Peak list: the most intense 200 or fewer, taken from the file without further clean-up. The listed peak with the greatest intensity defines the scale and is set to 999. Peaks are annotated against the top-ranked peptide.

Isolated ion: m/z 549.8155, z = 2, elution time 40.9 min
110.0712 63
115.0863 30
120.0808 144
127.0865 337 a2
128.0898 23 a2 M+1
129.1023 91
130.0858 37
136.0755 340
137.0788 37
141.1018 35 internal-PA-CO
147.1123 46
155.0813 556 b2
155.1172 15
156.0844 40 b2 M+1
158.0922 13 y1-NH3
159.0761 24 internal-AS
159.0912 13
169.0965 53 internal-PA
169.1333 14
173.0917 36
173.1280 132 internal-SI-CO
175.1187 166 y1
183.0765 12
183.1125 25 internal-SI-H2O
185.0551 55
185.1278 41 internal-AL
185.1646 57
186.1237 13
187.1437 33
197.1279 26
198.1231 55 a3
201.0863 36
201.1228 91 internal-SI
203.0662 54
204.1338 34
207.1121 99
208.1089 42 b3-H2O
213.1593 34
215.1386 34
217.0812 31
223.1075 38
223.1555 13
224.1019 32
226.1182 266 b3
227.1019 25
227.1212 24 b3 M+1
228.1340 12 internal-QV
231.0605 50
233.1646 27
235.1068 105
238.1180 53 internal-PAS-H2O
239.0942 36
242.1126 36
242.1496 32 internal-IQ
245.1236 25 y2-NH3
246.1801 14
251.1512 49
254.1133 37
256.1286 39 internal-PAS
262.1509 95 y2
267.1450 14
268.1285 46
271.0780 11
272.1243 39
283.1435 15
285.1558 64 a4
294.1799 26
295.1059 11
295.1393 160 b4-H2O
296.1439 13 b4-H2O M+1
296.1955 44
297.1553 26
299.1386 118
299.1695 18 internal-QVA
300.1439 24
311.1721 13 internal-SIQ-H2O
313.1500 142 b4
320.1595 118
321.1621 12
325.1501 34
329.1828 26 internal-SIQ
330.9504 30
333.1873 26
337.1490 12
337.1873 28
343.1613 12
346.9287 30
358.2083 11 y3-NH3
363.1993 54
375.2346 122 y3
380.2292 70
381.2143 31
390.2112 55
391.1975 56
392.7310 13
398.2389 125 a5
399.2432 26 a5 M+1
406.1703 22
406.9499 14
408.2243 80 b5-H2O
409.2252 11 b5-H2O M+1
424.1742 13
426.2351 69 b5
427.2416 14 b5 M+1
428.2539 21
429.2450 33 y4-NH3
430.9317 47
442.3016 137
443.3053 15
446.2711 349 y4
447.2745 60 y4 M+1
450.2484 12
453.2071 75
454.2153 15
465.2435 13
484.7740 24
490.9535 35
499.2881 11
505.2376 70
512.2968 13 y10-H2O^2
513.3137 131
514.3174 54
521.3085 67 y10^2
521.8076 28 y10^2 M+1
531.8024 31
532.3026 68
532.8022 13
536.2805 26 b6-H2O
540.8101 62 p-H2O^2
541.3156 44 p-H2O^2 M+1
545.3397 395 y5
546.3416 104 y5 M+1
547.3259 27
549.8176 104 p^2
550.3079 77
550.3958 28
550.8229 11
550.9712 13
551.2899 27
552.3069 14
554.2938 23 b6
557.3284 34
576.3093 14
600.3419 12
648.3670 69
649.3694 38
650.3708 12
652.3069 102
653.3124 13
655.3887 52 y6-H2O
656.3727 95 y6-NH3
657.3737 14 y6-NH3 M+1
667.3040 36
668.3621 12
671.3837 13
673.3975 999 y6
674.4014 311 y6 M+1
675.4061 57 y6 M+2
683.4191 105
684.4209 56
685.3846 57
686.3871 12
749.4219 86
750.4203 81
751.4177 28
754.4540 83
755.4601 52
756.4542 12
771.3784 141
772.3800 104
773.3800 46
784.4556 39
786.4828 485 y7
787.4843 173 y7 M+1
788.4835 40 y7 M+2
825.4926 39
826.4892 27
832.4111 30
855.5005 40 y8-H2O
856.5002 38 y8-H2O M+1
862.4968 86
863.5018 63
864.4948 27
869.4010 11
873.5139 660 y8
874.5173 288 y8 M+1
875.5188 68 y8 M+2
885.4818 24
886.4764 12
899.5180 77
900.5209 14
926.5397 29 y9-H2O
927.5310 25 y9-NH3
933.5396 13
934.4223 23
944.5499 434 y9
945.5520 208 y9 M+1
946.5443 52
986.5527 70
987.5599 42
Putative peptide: GPASIQVALSR
Chance of being right: 0.99
Mods: none | Elemental formula: C47H83N15O15 | Calculated monoisotopic mass: 1097.6193 Da | Error: -2.6 ppm | Intensity explained: 60% | Bond coverage: 10 of 10

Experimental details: organism=Homo sapiens. Ions fragmented via HCD.